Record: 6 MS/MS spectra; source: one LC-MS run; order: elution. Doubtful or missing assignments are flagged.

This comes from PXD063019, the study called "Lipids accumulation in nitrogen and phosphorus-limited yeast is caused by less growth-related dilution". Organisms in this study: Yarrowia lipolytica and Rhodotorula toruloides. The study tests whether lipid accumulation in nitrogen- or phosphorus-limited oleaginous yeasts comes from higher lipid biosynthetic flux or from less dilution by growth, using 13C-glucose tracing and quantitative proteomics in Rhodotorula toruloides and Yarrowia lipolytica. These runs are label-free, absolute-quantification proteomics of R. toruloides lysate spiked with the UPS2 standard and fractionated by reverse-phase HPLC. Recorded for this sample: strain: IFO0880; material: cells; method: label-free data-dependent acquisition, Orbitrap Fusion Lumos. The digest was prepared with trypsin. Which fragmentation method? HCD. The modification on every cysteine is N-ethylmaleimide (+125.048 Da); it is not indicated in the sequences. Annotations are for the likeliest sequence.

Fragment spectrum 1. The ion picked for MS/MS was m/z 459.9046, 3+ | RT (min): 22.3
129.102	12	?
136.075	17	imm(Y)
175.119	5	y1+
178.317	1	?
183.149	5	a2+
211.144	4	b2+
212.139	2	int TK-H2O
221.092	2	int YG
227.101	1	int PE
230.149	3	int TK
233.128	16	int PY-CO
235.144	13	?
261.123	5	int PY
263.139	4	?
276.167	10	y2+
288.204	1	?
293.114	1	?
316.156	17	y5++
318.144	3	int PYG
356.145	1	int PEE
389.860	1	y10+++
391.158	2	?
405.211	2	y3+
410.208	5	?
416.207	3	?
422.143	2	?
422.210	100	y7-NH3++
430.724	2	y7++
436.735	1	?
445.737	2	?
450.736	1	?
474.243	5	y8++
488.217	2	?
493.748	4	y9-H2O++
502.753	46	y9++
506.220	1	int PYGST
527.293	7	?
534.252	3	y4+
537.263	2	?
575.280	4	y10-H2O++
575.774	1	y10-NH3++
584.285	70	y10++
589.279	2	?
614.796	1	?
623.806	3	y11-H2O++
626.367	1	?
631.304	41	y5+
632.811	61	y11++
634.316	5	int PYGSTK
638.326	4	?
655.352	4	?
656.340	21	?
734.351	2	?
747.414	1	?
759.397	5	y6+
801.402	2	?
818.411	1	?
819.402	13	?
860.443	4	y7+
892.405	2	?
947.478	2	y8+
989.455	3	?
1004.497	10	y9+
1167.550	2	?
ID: IPYGSTKPEETR
Confidence: near certain
Bond coverage: 11 of 11
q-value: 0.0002

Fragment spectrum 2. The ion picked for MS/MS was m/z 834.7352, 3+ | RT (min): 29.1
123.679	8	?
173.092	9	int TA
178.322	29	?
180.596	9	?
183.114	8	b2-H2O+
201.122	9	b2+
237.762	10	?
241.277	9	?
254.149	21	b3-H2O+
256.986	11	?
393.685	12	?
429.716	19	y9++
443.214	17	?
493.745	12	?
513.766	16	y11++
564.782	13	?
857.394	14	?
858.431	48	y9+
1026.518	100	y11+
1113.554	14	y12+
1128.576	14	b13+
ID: VTAPPSSSSTAAASSSSPAPANSSSAPK
Confidence: toss-up

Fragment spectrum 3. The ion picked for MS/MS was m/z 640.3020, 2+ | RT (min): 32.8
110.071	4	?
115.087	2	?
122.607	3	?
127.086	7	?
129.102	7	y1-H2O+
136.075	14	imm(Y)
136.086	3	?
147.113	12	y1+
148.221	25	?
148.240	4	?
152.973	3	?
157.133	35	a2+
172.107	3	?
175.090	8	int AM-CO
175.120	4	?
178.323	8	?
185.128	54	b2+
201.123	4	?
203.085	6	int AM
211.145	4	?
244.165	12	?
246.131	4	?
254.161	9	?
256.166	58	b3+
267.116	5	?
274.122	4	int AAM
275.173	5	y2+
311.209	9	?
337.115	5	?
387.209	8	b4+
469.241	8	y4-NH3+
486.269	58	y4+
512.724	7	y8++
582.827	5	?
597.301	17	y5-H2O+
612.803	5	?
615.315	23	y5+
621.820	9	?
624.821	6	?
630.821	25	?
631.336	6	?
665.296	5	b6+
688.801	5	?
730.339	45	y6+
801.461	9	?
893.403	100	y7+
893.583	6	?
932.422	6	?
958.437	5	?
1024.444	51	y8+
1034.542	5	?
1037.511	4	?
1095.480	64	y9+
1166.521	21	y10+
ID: LAAMYDEPNQK
Confidence: near certain
Bond coverage: 9 of 10
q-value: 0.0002

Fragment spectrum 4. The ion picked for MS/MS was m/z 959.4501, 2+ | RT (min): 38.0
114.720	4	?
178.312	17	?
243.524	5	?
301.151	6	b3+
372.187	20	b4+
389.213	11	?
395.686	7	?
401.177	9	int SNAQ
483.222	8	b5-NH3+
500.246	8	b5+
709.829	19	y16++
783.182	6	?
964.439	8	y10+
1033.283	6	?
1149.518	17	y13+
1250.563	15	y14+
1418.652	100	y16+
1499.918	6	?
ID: VSNAQPATGGAMDIDGTAGGK
Confidence: very likely
Bond coverage: 6 of 20
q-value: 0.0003

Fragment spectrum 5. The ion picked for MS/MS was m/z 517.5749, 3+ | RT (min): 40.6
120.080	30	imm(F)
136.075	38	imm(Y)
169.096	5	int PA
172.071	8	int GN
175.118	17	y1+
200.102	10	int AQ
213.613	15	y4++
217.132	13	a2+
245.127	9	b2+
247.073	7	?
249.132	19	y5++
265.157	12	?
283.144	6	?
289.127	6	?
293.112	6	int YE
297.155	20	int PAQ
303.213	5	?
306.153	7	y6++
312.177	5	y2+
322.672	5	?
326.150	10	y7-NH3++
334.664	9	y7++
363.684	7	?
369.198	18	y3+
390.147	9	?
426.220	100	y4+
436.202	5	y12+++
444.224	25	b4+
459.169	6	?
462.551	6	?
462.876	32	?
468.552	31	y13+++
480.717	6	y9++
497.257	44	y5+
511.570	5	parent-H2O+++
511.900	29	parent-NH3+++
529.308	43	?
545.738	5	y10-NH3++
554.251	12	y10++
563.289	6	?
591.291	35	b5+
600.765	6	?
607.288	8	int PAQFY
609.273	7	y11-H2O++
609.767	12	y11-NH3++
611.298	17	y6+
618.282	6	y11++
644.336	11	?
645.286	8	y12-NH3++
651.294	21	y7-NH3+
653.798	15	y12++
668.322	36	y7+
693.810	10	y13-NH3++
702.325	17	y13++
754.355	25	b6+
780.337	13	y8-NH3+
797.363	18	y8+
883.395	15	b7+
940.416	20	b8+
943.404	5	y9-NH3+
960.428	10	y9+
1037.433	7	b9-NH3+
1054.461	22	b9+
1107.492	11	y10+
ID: FPAQFYEGNAGGHR
Confidence: near certain
Bond coverage: 13 of 13
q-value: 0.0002

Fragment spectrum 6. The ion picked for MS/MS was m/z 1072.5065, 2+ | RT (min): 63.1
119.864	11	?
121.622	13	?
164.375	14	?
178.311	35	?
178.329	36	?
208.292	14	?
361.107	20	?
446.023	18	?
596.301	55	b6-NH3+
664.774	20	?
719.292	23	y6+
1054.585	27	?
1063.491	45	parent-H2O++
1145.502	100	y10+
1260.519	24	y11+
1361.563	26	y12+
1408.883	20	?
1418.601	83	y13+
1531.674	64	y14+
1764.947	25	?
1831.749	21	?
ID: QTGINVLGTDPESIDNAEDR
Confidence: very likely
Bond coverage: 6 of 19
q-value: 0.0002